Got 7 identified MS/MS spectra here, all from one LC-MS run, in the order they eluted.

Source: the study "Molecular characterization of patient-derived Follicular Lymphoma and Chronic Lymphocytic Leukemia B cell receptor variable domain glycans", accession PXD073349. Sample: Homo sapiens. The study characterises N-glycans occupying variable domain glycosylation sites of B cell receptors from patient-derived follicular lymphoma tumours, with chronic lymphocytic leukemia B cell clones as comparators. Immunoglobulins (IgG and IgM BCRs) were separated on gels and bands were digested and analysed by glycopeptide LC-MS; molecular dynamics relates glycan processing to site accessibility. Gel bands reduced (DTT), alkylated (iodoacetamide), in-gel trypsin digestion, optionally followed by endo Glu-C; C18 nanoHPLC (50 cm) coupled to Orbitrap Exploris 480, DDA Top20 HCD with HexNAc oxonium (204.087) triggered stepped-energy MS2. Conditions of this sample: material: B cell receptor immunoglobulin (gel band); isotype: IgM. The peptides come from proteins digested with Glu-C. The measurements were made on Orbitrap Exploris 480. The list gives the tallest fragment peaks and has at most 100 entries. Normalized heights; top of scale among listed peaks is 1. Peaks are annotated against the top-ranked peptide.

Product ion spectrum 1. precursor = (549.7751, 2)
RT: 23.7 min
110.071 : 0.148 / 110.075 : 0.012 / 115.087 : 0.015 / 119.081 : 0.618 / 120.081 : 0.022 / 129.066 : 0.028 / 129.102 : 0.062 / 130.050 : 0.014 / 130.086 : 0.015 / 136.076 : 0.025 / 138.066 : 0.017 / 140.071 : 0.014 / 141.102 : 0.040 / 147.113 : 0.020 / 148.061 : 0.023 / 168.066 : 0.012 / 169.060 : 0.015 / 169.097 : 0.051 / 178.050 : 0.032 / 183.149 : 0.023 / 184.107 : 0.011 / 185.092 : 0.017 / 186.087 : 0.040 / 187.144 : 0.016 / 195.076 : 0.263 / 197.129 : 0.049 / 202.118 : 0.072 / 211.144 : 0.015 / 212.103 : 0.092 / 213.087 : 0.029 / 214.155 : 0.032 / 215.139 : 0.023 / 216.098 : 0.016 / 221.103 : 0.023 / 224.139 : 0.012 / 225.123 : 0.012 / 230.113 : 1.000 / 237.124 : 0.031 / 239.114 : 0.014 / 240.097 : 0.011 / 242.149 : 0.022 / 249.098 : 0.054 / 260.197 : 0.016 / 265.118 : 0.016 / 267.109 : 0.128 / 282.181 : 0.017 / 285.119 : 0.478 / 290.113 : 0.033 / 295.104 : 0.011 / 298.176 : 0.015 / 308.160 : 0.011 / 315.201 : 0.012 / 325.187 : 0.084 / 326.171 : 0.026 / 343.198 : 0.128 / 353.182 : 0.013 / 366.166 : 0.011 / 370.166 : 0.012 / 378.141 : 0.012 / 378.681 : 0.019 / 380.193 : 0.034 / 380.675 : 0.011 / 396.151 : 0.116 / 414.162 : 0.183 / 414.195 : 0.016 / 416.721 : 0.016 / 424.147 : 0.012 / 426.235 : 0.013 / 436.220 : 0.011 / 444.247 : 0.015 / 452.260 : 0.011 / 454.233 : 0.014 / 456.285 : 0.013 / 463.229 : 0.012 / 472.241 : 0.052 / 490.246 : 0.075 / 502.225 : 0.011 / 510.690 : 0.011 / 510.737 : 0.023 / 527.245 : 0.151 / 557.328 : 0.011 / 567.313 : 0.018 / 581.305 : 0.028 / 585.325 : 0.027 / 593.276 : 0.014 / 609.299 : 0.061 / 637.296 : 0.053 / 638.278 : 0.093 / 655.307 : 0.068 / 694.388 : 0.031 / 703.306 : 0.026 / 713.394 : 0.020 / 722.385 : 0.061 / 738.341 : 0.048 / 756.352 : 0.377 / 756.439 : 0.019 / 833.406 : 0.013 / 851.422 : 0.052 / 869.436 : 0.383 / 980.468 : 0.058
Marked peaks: [(148.06, "y1 +E"), (285.12, "y2 +H"), (414.16, "y3 +E"), (527.25, "y4 +I"), (655.31, "y5 +Q"), (756.35, "y6 +T"), (378.68, "y6++"), (869.44, "y7 +I"), (230.11, "b2 +TQ"), (343.20, "b3 +I"), (444.25, "b4 +T"), (130.05, "y1-H2O"), (267.11, "y2-H2O"), (396.15, "y3-H2O"), (637.30, "y5-H2O"), (638.28, "y5-NH3"), (738.34, "y6-H2O"), (370.17, "y6-NH3++"), (851.42, "y7-H2O"), (980.47, "y8-NH3"), (490.25, "y8-H2O++"), (212.10, "b2-H2O"), (213.09, "b2-NH3"), (325.19, "b3-H2O"), (326.17, "b3-NH3"), (426.24, "b4-H2O"), (202.12, "a2"), (315.20, "a3"), (187.14, "int IT-CO"), (197.13, "int IT-H2O"), (214.16, "int QI-CO"), (215.14, "int IT"), (242.15, "int QI"), (380.19, "int IEH"), (456.29, "int ITQI"), (472.24, "int TQIE"), (110.07, "imm. H")]
Matches:
#1 TQITQIEHE: almost certain, 99%
Precursor error: +0.3 ppm; Share of listed intensity explained: 66%; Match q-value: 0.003; Source protein: Keratin, type I cytoskeletal 9 (KRT9, P35527); Species: Homo sapiens; Neutral mass: 1097.536 Da

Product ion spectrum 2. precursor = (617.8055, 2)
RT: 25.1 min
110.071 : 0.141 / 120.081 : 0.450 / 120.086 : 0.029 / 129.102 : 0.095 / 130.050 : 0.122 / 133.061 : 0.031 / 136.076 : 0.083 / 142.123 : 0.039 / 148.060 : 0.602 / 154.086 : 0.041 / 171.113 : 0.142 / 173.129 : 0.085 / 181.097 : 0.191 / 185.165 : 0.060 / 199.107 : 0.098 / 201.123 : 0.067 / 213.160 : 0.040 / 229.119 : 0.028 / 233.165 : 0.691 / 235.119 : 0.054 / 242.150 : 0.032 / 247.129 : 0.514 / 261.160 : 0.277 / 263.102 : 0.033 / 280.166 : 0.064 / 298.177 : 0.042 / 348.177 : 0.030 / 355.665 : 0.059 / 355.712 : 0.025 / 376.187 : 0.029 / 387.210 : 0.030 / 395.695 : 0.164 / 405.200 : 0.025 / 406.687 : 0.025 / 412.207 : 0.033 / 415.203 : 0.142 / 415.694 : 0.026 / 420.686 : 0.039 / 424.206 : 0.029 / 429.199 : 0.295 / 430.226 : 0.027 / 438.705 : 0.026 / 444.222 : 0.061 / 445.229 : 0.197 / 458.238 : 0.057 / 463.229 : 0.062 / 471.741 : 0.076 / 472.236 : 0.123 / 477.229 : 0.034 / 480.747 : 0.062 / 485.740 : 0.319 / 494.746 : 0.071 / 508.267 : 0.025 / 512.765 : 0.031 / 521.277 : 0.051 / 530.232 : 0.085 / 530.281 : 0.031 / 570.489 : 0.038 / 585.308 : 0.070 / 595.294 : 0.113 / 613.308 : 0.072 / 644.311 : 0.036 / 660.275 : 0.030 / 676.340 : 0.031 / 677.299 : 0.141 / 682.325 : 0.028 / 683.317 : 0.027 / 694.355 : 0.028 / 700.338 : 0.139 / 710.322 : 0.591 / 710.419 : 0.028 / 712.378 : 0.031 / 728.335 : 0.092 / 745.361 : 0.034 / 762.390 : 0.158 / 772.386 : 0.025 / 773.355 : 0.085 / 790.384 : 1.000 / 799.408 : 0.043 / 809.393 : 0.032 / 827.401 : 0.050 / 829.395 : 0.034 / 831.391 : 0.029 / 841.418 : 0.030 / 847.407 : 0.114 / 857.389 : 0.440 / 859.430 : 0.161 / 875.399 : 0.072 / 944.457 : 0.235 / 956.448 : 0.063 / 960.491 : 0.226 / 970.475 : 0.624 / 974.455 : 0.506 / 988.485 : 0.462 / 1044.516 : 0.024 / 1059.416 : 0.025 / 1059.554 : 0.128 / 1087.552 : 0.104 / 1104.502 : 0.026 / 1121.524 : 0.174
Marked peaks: [(148.06, "y1 +E"), (247.13, "y2 +V"), (348.18, "y3 +T"), (445.23, "y4 +P"), (859.43, "y8"), (974.46, "y9 +D"), (1121.52, "y10 +F"), (261.16, "b2 +IF"), (376.19, "b3 +D"), (676.34, "b6 +SRG"), (790.38, "b7 +N"), (395.70, "b7++"), (444.22, "b8++ +P"), (988.49, "b9 +T"), (494.75, "b9++"), (1087.55, "b10 +V"), (130.05, "y1-H2O"), (229.12, "y2-H2O"), (841.42, "y8-H2O"), (956.45, "y9-H2O"), (1104.50, "y10-NH3"), (773.36, "b7-NH3"), (970.48, "b9-H2O"), (485.74, "b9-H2O++"), (233.17, "a2"), (762.39, "a7"), (960.49, "a9"), (1059.55, "a10"), (171.11, "int PT-CO"), (173.13, "int TV-CO"), (181.10, "int PT-H2O"), (199.11, "int PT"), (201.12, "int TV"), (263.10, "int FD"), (280.17, "int PTV-H2O"), (298.18, "int PTV"), (415.20, "int SRGN"), (120.08, "imm. F")]
Matches:
#1 IFDSRGNPTVE: almost certain, 99%
Precursor error: -2.0 ppm; Share of listed intensity explained: 64%; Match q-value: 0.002; Source protein: Alpha-enolase (ENO1, P06733); Species: Homo sapiens; Neutral mass: 1233.596 Da

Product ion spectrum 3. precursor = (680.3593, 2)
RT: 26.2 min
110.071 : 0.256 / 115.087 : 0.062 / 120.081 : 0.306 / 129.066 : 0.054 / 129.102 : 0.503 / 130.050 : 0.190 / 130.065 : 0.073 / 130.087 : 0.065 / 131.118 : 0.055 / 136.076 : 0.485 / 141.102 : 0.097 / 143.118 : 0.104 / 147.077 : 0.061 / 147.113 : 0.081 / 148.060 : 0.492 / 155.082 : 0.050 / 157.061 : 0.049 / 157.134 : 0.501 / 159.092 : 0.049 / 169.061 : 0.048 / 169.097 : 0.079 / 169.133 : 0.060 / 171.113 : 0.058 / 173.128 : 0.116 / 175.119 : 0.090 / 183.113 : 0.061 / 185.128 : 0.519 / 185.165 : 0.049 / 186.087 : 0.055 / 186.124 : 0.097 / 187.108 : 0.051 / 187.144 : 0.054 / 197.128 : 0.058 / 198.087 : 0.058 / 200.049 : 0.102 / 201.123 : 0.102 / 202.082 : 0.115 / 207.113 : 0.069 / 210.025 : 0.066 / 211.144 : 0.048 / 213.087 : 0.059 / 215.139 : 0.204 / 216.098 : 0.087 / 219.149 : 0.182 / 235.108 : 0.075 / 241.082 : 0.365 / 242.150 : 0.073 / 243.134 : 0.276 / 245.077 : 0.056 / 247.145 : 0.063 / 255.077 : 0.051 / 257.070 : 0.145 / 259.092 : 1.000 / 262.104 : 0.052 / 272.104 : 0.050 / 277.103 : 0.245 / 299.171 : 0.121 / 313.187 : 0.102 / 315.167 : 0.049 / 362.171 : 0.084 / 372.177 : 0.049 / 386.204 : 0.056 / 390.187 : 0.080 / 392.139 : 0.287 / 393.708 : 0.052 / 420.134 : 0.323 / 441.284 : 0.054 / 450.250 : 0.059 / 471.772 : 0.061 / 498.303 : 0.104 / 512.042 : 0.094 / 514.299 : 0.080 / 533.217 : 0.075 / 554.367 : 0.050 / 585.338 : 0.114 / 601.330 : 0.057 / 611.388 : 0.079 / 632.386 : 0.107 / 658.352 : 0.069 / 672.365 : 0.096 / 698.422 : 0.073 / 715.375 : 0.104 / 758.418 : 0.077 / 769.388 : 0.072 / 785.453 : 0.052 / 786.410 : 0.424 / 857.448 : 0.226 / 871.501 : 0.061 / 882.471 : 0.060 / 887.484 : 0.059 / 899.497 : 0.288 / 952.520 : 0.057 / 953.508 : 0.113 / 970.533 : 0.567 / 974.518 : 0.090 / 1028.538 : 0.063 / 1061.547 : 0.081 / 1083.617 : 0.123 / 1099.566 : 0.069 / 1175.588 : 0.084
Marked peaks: [(148.06, "y1 +E"), (277.10, "y2 +E"), (390.19, "y3 +L"), (887.48, "y9"), (974.52, "y10 +S"), (1061.55, "y11 +S"), (1175.59, "y12 +N"), (185.13, "b2 +IA"), (299.17, "b3 +N"), (386.20, "b4 +S"), (658.35, "b7 +SGK"), (715.38, "b8 +G"), (786.41, "b9 +A"), (393.71, "b9++"), (899.50, "b10 +L"), (450.25, "b10++"), (970.53, "b11 +A"), (1083.62, "b12 +L"), (130.05, "y1-H2O"), (259.09, "y2-H2O"), (372.18, "y3-H2O"), (769.39, "b9-NH3"), (882.47, "b10-NH3"), (952.52, "b11-H2O"), (953.51, "b11-NH3"), (157.13, "a2"), (758.42, "a9"), (871.50, "a10"), (129.07, "int GA"), (186.09, "int AN"), (186.12, "int GK"), (202.08, "int NS"), (215.14, "int LE-CO"), (242.15, "int GAL"), (243.13, "int LE"), (313.19, "int GALA")]
Matches:
#1 IANSSGKGALALEE: almost certain, 99%
Precursor error: -0.1 ppm; Share of listed intensity explained: 49%; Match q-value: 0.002; Source protein: Myosin-9 (MYH9, P35579); Species: Homo sapiens; Neutral mass: 1358.704 Da

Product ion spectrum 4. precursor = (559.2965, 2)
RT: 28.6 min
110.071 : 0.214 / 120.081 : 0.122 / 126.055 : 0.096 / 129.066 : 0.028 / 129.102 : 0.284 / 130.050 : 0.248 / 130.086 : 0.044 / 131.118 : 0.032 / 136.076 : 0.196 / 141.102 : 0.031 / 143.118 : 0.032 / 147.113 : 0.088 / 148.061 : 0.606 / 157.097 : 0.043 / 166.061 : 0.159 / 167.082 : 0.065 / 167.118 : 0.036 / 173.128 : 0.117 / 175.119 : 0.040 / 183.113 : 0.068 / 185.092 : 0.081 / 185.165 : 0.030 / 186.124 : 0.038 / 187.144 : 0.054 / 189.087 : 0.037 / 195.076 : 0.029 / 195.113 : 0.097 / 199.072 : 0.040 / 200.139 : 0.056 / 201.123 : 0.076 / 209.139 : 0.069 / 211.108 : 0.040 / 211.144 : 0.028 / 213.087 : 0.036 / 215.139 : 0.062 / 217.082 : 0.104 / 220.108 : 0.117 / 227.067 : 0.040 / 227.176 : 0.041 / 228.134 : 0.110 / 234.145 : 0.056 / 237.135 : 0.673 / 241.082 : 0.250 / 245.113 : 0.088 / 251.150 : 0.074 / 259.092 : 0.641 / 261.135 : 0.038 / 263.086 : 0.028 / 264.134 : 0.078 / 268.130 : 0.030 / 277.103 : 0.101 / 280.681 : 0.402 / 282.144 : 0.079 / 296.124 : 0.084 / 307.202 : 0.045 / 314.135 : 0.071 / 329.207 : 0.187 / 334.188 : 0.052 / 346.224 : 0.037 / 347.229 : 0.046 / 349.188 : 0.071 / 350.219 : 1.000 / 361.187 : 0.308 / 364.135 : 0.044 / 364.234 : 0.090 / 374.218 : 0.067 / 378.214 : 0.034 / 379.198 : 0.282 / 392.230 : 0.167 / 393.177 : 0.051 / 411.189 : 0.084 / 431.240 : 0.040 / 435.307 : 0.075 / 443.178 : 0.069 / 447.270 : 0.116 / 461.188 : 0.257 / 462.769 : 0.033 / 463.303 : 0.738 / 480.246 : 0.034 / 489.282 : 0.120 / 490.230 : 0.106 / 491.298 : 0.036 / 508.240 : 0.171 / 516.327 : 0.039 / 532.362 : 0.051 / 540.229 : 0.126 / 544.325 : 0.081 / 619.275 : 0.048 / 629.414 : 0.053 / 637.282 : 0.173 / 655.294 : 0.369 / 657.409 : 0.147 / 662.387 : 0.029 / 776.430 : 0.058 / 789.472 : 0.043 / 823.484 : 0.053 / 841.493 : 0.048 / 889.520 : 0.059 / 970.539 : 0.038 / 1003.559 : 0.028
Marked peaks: [(148.06, "y1 +E"), (277.10, "y2 +E"), (364.14, "y3 +S"), (461.19, "y4 +P"), (655.29, "y6 +PP"), (237.14, "b2 +VH"), (350.22, "b3 +L"), (463.30, "b4 +L"), (280.68, "b5++ +P"), (657.41, "b6 +P"), (329.21, "b6++"), (841.49, "b8 +PS"), (970.54, "b9 +E"), (130.05, "y1-H2O"), (259.09, "y2-H2O"), (443.18, "y4-H2O"), (540.23, "y5-H2O"), (637.28, "y6-H2O"), (823.48, "b8-H2O"), (209.14, "a2"), (435.31, "a4"), (629.41, "a6"), (157.10, "int PS-CO"), (167.08, "int PS-H2O"), (167.12, "int PP-CO"), (185.09, "int PS"), (189.09, "int SE-CO"), (195.11, "int PP"), (199.07, "int SE-H2O"), (211.14, "int LP"), (217.08, "int SE"), (227.18, "int LL"), (251.15, "int HL"), (264.13, "int PPS-H2O"), (282.14, "int PPS"), (296.12, "int PSE-H2O"), (314.14, "int PSE"), (364.23, "int HLL"), (379.20, "int PPPS"), (411.19, "int PPSE"), (508.24, "int PPPSE"), (110.07, "imm. H")]
Matches:
#1 VHLLPPPSEE: almost certain, 99%
Precursor error: -2.8 ppm; Share of listed intensity explained: 65%; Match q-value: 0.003; Neutral mass: 1116.578 Da

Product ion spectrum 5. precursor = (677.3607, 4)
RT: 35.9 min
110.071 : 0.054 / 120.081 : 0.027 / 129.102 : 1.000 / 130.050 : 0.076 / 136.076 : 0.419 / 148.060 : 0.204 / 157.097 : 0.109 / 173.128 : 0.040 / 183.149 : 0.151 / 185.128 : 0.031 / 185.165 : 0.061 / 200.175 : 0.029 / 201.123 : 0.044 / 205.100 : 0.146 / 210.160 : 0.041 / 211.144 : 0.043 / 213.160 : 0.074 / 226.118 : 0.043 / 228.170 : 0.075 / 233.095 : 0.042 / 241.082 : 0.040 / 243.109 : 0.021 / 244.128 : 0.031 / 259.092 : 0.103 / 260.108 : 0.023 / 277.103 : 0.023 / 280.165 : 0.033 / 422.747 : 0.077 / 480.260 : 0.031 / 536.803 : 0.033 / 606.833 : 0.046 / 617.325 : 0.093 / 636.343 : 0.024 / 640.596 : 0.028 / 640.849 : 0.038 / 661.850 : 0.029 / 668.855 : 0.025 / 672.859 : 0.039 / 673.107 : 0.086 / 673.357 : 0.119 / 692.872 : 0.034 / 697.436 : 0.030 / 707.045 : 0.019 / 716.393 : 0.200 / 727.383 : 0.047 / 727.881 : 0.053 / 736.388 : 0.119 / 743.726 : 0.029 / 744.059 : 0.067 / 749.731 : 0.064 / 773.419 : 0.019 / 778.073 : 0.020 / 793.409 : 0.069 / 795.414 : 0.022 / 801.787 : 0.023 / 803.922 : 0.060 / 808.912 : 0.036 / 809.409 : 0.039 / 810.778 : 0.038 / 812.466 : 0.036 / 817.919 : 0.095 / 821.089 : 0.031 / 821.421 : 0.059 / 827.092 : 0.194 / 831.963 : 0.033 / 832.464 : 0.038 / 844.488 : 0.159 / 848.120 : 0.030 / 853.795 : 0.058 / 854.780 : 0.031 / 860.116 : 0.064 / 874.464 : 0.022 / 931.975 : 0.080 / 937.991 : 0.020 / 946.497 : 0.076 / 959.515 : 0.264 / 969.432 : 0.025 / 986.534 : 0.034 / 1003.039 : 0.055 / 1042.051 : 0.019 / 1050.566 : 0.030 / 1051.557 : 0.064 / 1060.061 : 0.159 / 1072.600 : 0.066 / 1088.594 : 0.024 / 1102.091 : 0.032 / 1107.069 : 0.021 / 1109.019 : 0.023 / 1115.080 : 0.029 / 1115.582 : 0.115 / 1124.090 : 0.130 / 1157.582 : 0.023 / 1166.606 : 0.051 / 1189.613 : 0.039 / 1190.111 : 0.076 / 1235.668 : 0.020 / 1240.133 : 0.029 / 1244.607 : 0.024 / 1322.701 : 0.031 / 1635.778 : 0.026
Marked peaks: [(148.06, "y1 +E"), (277.10, "y2 +E"), (617.33, "y5 +RAL"), (716.39, "y6 +V"), (844.49, "y7 +K"), (422.75, "y7++"), (959.52, "y8 +D"), (480.26, "y8++"), (1072.60, "y9 +L"), (536.80, "y9++"), (1235.67, "y10 +Y"), (1322.70, "y11 +S"), (661.85, "y11++"), (831.96, "y14++ +RLA"), (946.50, "y16++ +ND"), (1003.04, "y17++ +L"), (1060.06, "y18++ +N"), (707.05, "y18+++"), (1124.09, "y19++ +Q"), (749.73, "y19+++"), (1189.61, "y20++ +M"), (793.41, "y20+++"), (1240.13, "y21++ +T"), (827.09, "y21+++"), (860.12, "y22+++ +V"), (228.17, "b2 +KV"), (692.87, "b12++"), (736.39, "b13++ +S"), (817.92, "b14++ +Y"), (874.46, "b15++ +L"), (931.98, "b16++ +D"), (810.78, "b21+++"), (853.80, "b22+++ +E"), (130.05, "y1-H2O"), (259.09, "y2-H2O"), (937.99, "y16-NH3++"), (1051.56, "y18-NH3++"), (1115.58, "y19-NH3++"), (210.16, "b2-H2O"), (211.14, "b2-NH3"), (727.38, "b13-H2O++"), (727.88, "b13-NH3++"), (808.91, "b14-H2O++"), (809.41, "b14-NH3++"), (200.18, "a2"), (672.86, "precursor-H2O++++"), (673.11, "precursor-NH3++++"), (173.13, "int VT-CO"), (185.13, "int LA"), (201.12, "int VT"), (205.10, "int TM-CO"), (233.10, "int TM"), (243.11, "int QN"), (244.13, "int DK"), (260.11, "int MQ"), (136.08, "imm. Y"), (673.36, "precursor-NH3++++ isotope"), (832.46, "y14++ isotope"), (1190.11, "y20++ isotope")]
Matches:
#1 KVTMQNLNDRLASYLDKVRALEE: almost certain, 99%
Precursor error: -1.2 ppm; Share of listed intensity explained: 64%; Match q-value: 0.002; Neutral mass: 2705.414 Da

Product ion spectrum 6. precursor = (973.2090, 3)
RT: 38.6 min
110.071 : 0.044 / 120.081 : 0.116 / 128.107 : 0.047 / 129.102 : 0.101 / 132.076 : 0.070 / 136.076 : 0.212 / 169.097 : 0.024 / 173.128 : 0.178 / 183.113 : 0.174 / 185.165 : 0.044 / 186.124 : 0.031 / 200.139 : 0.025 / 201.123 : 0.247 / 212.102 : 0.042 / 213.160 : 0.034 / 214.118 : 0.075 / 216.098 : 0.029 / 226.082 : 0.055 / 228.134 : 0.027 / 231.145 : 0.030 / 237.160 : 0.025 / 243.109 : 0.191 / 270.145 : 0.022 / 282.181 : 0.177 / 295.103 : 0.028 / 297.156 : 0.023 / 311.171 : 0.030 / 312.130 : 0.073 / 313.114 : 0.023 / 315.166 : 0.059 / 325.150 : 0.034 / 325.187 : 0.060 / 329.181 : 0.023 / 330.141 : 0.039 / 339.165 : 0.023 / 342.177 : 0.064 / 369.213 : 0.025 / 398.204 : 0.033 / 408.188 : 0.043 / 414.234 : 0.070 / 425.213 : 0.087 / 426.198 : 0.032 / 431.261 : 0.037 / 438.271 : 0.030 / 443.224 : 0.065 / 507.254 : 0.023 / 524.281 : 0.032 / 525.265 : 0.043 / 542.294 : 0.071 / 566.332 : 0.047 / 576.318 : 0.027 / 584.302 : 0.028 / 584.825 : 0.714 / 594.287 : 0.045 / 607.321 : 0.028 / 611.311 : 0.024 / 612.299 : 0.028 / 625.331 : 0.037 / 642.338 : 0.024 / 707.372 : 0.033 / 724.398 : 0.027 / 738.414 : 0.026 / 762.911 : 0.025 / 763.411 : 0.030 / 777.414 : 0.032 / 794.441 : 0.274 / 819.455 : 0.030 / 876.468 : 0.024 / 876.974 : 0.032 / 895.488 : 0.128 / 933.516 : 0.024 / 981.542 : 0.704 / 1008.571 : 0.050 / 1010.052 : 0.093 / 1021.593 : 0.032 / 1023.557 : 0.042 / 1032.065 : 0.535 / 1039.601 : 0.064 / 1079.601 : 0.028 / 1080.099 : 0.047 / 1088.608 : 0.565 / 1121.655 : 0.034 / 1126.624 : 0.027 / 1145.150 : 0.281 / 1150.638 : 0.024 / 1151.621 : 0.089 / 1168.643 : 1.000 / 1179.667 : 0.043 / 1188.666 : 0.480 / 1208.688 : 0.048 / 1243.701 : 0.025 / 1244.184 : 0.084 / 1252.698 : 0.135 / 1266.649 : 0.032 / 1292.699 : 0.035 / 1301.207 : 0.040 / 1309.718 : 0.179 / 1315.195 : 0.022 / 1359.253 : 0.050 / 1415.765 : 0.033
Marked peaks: [(1168.64, "y10"), (584.83, "y10++"), (642.34, "y11++ +D"), (762.91, "y13++ +QI"), (819.46, "y14++ +L"), (876.47, "y15++ +N"), (981.54, "y17++ +PL"), (1032.07, "y18++ +T"), (1088.61, "y19++ +L"), (1145.15, "y20++ +L"), (1188.67, "y21++ +S"), (1252.70, "y22++ +Q"), (1309.72, "y23++ +N"), (1359.25, "y24++ +V"), (201.12, "b2 +VT"), (414.23, "b4 +VN"), (542.29, "b5 +Q"), (1150.64, "y10-H2O"), (1151.62, "y10-NH3"), (576.32, "y10-NH3++"), (1266.65, "y11-NH3"), (1023.56, "y18-NH3++"), (1079.60, "y19-H2O++"), (1080.10, "y19-NH3++"), (1179.67, "y21-H2O++"), (1243.70, "y22-H2O++"), (1244.18, "y22-NH3++"), (1301.21, "y23-NH3++"), (183.11, "b2-H2O"), (282.18, "b3-H2O"), (524.28, "b5-H2O"), (525.27, "b5-NH3"), (611.31, "b6-H2O"), (612.30, "b6-NH3"), (724.40, "b7-H2O"), (173.13, "a2"), (169.10, "int PA"), (186.12, "int VN-CO"), (200.14, "int LN-CO"), (214.12, "int VN"), (216.10, "int QS"), (228.13, "int LN"), (243.11, "int NQ"), (297.16, "int TVN-H2O"), (311.17, "int QSL-H2O"), (312.13, "int NQS-H2O"), (315.17, "int TVN"), (325.19, "int PLN"), (329.18, "int QSL"), (330.14, "int NQS"), (342.18, "int VNQ"), (438.27, "int PLNL"), (443.22, "int TVNQ"), (566.33, "int PLNLQ"), (763.41, "y13++ isotope"), (876.97, "y15++ isotope")]
Matches:
#1 VTVNQSLLTPLNLQIDPAIQRVRAEE: almost certain, 99%
Precursor error: +0.7 ppm; Share of listed intensity explained: 76%; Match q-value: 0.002; Neutral mass: 2916.605 Da

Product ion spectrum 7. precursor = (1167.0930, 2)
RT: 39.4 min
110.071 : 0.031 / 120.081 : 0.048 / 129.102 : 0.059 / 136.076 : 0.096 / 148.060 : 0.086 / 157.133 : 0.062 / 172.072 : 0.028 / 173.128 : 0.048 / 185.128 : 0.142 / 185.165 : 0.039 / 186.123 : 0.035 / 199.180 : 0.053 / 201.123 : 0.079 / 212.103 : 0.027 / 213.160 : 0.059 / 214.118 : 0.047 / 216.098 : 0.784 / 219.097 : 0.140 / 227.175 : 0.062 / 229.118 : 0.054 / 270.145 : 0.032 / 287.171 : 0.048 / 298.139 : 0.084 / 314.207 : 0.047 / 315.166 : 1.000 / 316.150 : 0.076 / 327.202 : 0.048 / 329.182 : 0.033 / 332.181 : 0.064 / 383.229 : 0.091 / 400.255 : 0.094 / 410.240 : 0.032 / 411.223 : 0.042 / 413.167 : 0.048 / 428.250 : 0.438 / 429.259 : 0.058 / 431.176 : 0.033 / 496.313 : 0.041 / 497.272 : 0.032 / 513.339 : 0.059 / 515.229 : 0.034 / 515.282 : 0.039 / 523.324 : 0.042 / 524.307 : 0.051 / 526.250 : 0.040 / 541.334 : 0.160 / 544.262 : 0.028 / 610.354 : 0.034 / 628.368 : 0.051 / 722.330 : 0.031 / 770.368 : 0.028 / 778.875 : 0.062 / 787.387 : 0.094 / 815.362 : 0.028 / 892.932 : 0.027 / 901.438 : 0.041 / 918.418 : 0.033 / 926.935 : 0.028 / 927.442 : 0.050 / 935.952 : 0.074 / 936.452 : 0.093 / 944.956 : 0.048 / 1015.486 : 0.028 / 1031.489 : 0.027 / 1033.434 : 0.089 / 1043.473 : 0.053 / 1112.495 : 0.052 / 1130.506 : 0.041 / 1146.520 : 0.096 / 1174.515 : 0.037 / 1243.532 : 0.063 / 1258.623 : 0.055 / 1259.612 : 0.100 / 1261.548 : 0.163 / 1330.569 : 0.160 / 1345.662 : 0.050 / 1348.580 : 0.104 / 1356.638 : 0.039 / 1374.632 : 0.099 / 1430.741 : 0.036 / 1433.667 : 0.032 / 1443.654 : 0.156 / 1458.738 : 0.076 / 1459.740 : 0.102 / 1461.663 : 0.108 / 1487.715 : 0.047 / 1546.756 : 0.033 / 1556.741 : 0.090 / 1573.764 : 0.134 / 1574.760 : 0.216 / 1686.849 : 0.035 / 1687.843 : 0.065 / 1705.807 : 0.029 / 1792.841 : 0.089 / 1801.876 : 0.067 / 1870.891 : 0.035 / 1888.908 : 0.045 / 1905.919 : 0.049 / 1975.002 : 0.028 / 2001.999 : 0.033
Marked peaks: [(148.06, "y1 +E"), (219.10, "y2 +A"), (332.18, "y3 +I"), (1459.74, "y13"), (1574.76, "y14 +D"), (1705.81, "y15 +M"), (1792.84, "y16 +S"), (1905.92, "y17 +L"), (216.10, "b2 +TN"), (315.17, "b3 +V"), (428.25, "b4 +I"), (541.33, "b5 +L"), (628.37, "b6 +S"), (1258.62, "b11"), (1345.66, "b12 +S"), (1458.74, "b13 +L"), (1573.76, "b14 +D"), (787.39, "b14++"), (1686.85, "b15 +L"), (1801.88, "b16 +D"), (901.44, "b16++"), (1888.91, "b17 +S"), (944.96, "b17++"), (2002.00, "b18 +I"), (298.14, "b3-NH3"), (410.24, "b4-H2O"), (411.22, "b4-NH3"), (523.32, "b5-H2O"), (524.31, "b5-NH3"), (610.35, "b6-H2O"), (1556.74, "b14-NH3"), (778.88, "b14-NH3++"), (892.93, "b16-NH3++"), (1870.89, "b17-H2O"), (935.95, "b17-H2O++"), (936.45, "b17-NH3++"), (287.17, "a3"), (400.26, "a4"), (513.34, "a5"), (1430.74, "a13"), (157.13, "int IA-CO"), (173.13, "int LS-CO"), (185.13, "int IA"), (185.17, "int VI-CO"), (186.12, "int NV-CO"), (199.18, "int IL-CO"), (201.12, "int LS"), (213.16, "int VI"), (214.12, "int NV"), (227.18, "int IL"), (229.12, "int LD"), (314.21, "int ILS"), (316.15, "int SLD"), (327.20, "int NVI"), (431.18, "int DLDS"), (1687.84, "b15 isotope")]
Matches:
#1 TNVILSMDNNRSLDLDSIIAE: highly likely, 90%
Precursor error: +5.7 ppm; Share of listed intensity explained: 70%; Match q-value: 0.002; Source protein: Keratin, type II cytoskeletal 1 (KRT1, P04264); Species: Homo sapiens; Neutral mass: 2332.171 Da